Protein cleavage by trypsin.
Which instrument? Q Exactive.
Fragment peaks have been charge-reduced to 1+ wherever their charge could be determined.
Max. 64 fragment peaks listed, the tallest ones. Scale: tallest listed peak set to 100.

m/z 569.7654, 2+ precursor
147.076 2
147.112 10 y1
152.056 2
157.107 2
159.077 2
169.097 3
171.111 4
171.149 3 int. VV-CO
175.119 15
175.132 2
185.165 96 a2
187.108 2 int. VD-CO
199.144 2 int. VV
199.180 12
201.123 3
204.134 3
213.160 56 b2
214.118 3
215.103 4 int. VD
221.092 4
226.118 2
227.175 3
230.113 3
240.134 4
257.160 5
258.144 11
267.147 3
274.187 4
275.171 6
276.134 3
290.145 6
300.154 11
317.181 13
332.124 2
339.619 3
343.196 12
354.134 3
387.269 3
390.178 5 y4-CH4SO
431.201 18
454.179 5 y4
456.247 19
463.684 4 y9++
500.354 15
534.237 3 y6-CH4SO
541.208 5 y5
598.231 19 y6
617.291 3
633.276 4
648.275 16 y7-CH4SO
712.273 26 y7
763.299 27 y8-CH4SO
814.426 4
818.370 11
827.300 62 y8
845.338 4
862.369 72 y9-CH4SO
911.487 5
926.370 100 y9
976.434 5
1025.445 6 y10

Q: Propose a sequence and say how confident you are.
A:
1. LVVDNGSGM(ox)CK, 0.99

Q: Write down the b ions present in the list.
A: b2.